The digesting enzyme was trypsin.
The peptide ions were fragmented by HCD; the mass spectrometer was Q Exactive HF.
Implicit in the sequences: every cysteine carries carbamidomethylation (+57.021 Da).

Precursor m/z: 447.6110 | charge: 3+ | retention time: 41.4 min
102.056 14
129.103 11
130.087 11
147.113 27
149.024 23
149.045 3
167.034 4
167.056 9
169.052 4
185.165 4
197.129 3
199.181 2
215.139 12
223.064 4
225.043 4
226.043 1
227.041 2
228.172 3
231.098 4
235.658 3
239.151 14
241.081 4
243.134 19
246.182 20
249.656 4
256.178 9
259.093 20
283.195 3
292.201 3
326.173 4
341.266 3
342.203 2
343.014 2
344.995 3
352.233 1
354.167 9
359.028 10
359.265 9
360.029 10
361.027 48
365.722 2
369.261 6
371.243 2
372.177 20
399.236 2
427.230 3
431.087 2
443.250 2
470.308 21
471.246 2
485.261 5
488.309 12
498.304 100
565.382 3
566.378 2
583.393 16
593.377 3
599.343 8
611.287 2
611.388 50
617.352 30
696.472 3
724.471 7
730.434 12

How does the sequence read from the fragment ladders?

The neutral mass of the precursor (m/z 447.6110, 3+) is 1339.811 Da.

The y ions, taken from the C-terminus, build up from water plus a proton (19.018):
y1 147.113: +128.095 = K
y2 246.182: +99.069 = V
y3 359.265: +113.083 = L/I
y4 488.309: +129.044 = E
y5 617.352: +129.043 = E
y6 730.434: +113.082 = L/I
Difference between MH+ and the last y ion: 610.38 = an unread stretch

Take a proton (1.007) as the start and read the b series from the N-terminus:
b2 256.178: +255.171 = a mass that would fit R + V
b3 369.261: +113.083 = L/I
b4 498.304: +129.043 = E
b5 611.388: +113.084 = L/I
b6 724.471: +113.083 = L/I

From these steps alone: <gap 255.171>LELLEELVK. L is written for L/I.

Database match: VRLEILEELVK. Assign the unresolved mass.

255.171: VR, 255.170 by calculation
Its calculated mass is 1339.808 Da, and the precursor gives 1339.811.

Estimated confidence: almost certain
Assigned peaks:
imm(E): 102.056
y1-H2O: 129.103
y1-NH3: 130.087
y1: 147.113
internal-LE-CO: 215.139
y2-H2O: 228.172
internal-EE-CO: 231.098
b2-NH3: 239.151
internal-EE-H2O: 241.081
internal-LE: 243.134
y2: 246.182
b4^2+: 249.656
b2: 256.178
internal-EE: 259.093
a3: 341.266
internal-ELV: 342.203
b3-NH3: 352.233
internal-LEE-H2O: 354.167
y3: 359.265
y6^2+: 365.722
b3: 369.261
internal-LEE: 372.177
internal-RLE: 399.236
a4: 470.308
internal-EELV: 471.246
internal-EILE: 485.261
y4: 488.309
b4: 498.304
a5: 583.393
b5-H2O: 593.377
y5-H2O: 599.343
b5: 611.388
y5: 617.352
b6: 724.471
y6: 730.434